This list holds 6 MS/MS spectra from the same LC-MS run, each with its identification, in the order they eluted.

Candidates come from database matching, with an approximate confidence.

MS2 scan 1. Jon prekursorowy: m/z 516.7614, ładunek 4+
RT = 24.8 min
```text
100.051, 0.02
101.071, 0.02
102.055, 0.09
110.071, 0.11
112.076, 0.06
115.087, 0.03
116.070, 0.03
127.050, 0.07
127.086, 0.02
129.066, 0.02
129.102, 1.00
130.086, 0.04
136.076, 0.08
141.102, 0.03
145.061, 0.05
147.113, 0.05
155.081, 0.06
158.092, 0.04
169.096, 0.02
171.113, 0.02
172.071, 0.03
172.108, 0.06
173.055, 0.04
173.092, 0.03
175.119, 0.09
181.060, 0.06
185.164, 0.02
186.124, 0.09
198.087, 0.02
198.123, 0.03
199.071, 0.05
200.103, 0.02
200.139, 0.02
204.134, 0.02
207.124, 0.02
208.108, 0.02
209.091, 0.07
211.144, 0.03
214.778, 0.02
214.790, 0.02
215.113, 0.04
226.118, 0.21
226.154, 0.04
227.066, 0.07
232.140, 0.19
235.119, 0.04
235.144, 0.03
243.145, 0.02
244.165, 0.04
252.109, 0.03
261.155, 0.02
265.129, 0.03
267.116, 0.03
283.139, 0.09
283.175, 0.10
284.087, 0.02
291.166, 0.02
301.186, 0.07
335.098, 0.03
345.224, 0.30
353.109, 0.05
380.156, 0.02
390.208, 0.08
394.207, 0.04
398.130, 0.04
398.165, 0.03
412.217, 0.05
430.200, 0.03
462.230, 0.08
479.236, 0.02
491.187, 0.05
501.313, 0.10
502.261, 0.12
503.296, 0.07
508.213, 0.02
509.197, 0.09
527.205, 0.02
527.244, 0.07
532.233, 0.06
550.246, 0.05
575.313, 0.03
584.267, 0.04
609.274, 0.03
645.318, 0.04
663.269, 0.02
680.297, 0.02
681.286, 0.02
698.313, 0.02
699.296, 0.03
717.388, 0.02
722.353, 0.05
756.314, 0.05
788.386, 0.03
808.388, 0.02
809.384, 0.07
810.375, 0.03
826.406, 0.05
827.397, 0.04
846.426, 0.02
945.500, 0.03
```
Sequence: SGVNHNIPHYVESKPNSGK 0.99
Precursor mass error: -0.9 ppm | Intensity explained: 36%
Annotation:
- y1, 147.113
- y2, 204.134
- y3, 291.166
- y5, 502.261
- y7, 717.388
- y8, 846.426
- y9, 945.500
- b2, 145.061
- b6, 609.274
- b7, 722.353
- y1-H2O, 129.102
- y1-NH3, 130.086
- y2-H2O, 186.124
- b2-H2O, 127.050
- b3-H2O, 226.118
- Imm-E, 102.055
- Imm-H, 110.071
- Imm-Y, 136.076

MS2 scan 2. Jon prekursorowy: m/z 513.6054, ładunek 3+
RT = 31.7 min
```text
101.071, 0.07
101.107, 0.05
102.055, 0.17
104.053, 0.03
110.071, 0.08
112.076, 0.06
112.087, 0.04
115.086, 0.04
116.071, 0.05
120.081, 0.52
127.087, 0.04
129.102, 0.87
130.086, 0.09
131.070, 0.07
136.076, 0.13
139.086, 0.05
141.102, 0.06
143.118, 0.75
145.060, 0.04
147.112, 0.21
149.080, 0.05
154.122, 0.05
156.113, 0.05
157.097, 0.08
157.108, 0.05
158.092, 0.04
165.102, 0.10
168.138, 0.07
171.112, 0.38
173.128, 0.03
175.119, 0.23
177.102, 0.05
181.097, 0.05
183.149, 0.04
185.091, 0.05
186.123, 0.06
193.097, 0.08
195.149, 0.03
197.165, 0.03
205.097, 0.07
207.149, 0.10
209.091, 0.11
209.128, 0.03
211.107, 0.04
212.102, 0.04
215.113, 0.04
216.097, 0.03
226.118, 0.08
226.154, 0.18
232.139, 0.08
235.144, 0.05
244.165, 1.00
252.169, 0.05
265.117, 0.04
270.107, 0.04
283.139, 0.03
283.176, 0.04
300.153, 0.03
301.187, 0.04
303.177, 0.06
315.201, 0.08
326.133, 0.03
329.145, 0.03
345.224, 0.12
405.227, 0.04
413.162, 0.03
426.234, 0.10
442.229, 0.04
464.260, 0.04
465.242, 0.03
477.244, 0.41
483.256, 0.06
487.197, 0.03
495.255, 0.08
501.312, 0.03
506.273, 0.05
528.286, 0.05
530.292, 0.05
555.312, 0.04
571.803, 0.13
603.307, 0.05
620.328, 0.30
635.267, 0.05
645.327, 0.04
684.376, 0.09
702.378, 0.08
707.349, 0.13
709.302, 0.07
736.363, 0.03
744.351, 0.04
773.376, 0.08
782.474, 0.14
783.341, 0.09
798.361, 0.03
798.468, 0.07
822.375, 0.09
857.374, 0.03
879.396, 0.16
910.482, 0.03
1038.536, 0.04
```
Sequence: GLEPSGASRPNLGQR 0.99
Precursor mass error: -1.1 ppm | Intensity explained: 25%
Annotation:
- y1, 175.119
- y2, 303.177
- y6, 684.376
- y8^2, 464.260
- y10^2, 528.286
- y11^2, 571.803
- y12^2, 620.328
- b2, 171.112
- b3, 300.153
- y1-H2O, 157.108
- y1-NH3, 158.092
- y8-NH3, 910.482
- y10-NH3, 1038.536
- a2, 143.118
- SGA internal, 216.097
- Imm-Q, 101.071
- Imm-E, 102.055
- Imm-R-NH3, 112.087
Further peaks fit a co-eluting peptide: FGDSNTVMR (2+), giving b2 205.097, y3 405.227, y4 506.273, y6 707.349, y7 822.375, y8 879.396

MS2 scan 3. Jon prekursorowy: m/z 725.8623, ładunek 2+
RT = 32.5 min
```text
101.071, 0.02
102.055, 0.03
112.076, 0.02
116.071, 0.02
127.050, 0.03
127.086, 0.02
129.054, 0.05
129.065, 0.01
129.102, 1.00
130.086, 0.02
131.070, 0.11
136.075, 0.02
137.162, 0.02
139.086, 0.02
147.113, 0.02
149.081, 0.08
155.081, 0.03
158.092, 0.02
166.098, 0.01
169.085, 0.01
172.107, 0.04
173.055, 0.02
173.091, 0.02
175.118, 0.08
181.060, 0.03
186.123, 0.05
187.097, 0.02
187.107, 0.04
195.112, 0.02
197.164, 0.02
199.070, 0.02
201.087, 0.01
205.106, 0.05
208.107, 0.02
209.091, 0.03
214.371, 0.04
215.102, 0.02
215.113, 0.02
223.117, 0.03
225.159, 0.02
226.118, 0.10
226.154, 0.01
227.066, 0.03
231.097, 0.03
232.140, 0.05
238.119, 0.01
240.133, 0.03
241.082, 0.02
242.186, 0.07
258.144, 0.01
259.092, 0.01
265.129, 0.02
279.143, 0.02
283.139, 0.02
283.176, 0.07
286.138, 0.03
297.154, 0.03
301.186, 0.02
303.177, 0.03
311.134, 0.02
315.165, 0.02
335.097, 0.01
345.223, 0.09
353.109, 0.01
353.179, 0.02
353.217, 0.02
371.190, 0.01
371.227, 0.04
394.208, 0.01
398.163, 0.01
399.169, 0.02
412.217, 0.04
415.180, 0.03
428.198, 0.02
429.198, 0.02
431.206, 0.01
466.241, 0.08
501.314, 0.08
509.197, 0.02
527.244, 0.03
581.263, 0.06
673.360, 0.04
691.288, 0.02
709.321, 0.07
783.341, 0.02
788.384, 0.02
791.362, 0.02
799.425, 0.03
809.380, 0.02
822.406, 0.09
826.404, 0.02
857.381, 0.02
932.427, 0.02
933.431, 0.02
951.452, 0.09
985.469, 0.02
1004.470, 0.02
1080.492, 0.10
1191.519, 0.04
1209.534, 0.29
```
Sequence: LKEEELQDYQR 0.99
Precursor mass error: +0.1 ppm | Intensity explained: 28%
Annotation:
- y1, 175.118
- y2, 303.177
- y3, 466.241
- y4, 581.263
- y5, 709.321
- y6, 822.406
- y7, 951.452
- y8, 1080.492
- y9, 1209.534
- b2, 242.186
- b3, 371.227
- b5^2, 315.165
- b8, 985.469
- y1-NH3, 158.092
- y7-H2O, 933.431
- y9-H2O, 1191.519
- b2-NH3, 225.159
- b3-H2O, 353.217
- ELQ-H2O internal, 353.179
- ELQ internal, 371.190
- Imm-Q, 101.071
- Imm-E, 102.055
- Imm-Y, 136.075

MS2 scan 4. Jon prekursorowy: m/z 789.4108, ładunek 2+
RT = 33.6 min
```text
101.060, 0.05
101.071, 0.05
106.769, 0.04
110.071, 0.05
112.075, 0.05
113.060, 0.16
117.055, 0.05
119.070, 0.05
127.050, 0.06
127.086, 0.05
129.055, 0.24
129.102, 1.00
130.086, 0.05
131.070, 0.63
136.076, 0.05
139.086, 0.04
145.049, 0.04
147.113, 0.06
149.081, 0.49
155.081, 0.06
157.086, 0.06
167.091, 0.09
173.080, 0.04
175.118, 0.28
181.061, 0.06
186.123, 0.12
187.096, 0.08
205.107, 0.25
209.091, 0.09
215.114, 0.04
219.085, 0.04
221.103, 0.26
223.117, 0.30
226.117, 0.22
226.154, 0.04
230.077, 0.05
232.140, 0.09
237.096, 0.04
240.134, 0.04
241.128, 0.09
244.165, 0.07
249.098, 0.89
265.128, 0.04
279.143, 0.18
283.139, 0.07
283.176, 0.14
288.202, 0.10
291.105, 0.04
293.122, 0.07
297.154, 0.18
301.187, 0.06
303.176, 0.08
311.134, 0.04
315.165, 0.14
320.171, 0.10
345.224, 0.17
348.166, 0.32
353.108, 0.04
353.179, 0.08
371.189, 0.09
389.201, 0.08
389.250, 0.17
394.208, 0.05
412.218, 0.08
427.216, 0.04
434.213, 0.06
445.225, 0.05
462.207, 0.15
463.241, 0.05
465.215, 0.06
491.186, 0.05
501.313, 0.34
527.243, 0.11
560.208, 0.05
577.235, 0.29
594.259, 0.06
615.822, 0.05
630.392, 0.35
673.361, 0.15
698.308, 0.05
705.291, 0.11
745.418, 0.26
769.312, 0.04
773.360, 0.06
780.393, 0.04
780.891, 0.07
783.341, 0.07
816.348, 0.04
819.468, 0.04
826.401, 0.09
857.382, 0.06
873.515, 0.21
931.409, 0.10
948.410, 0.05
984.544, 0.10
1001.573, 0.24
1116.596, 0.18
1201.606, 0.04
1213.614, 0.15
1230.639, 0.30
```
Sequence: [-17.0265]-QHVNDQKDQLTLR 0.90
Precursor mass error: +7.1 ppm | Intensity explained: 37%
Annotation:
- y1, 175.118
- y2, 288.202
- y3, 389.250
- y5, 630.392
- y6, 745.418
- y7, 873.515
- y8, 1001.573
- y9, 1116.596
- y10, 1230.639
- y10^2, 615.822
- b2, 249.098
- b3, 348.166
- b4, 462.207
- b5, 577.235
- b6, 705.291
- b8, 948.410
- y8-NH3, 984.544
- y10-NH3, 1213.614
- b5-NH3, 560.208
- a2, 221.103
- a3, 320.171
- a4, 434.213
- parent-H2O^2, 780.393
- parent-NH3^2, 780.891
- Imm-Q, 101.071
- Imm-H, 110.071

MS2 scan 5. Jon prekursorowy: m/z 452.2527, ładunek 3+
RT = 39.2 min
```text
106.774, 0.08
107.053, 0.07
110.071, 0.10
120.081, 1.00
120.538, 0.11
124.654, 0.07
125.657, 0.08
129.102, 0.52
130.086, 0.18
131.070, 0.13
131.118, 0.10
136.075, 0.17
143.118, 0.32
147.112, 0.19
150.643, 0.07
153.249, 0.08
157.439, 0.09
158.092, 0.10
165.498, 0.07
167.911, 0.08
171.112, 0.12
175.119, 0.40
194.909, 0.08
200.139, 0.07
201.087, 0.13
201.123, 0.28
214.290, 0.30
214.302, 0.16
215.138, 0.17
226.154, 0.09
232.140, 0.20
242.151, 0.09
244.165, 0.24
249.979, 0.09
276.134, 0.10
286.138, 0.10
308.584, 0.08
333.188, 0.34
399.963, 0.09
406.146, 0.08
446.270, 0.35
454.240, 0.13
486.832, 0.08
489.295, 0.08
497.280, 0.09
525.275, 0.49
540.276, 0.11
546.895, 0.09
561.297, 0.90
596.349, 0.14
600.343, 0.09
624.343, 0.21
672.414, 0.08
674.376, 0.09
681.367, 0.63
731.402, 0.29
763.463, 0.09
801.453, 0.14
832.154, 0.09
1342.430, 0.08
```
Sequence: RPAEAVGIDITGR 0.99
Precursor mass error: -0.1 ppm | Intensity explained: 40%
Annotation:
- y1, 175.119
- y2, 232.140
- y3, 333.188
- y4, 446.270
- y5, 561.297
- y6, 674.376
- y7, 731.402
- b4, 454.240
- b5, 525.275
- b6, 624.343
- b7, 681.367
- y1-NH3, 158.092
- a5, 497.280
- a6, 596.349
- GID internal, 286.138

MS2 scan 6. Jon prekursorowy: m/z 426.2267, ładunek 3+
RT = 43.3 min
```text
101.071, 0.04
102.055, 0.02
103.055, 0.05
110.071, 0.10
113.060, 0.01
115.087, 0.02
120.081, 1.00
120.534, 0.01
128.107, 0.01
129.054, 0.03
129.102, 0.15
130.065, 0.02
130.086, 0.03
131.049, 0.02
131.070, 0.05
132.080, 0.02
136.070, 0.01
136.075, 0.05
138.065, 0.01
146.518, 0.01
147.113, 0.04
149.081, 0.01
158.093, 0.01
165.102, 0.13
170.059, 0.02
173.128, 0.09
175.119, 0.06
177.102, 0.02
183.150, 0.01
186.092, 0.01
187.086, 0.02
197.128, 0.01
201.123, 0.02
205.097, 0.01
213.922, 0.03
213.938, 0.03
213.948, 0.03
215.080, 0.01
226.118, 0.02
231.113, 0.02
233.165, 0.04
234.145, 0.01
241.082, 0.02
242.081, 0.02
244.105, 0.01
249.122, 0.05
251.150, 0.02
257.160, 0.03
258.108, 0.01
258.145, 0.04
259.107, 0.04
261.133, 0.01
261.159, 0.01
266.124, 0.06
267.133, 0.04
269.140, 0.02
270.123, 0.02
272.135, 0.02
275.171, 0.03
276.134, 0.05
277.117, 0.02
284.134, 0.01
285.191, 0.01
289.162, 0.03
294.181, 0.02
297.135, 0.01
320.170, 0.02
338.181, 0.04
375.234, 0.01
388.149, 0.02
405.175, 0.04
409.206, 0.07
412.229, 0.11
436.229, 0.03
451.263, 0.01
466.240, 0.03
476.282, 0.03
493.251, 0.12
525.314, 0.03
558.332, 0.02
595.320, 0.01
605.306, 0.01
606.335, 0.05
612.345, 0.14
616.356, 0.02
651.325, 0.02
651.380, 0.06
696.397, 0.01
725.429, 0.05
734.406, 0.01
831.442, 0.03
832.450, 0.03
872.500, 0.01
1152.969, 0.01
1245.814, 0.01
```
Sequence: FQEFLSIHQK 0.99
Precursor mass error: -2.3 ppm | Intensity explained: 61%
Annotation:
- y1, 147.113
- y2, 275.171
- y3, 412.229
- y4, 525.314
- y5, 612.345
- y6, 725.429
- y7, 872.500
- b2, 276.134
- b3, 405.175
- y1-H2O, 129.102
- y1-NH3, 130.086
- y2-H2O, 257.160
- y2-NH3, 258.145
- y5-NH3, 595.320
- b2-NH3, 259.107
- b3-NH3, 388.149
- LS-CO internal, 173.128
- LS internal, 201.123
- FL-CO internal, 233.165
- EF-CO internal, 249.122
- IH internal, 251.150
- QE internal, 258.108
- FL internal, 261.159
- HQ internal, 266.124
- EF internal, 277.117
- SIH-H2O internal, 320.170
- SIH internal, 338.181
- LSIH internal, 451.263
- SIHQ internal, 466.240
- Imm-Q, 101.071
- Imm-E, 102.055
- Imm-H, 110.071
- Imm-F, 120.081

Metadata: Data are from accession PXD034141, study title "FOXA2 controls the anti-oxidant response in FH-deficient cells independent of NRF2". The sample under study is from Mus musculus. Recorded for this sample: strain: Fh1fl/fl cell line; material: cells; genotype: wild type (Fh1 floxed); time: 48 hours culture; extract: RIME immunoprecipitation, on-bead tryptic digest. Peptides were generated by digestion with trypsin. Fragmentation: HCD; instrument: Q Exactive HF.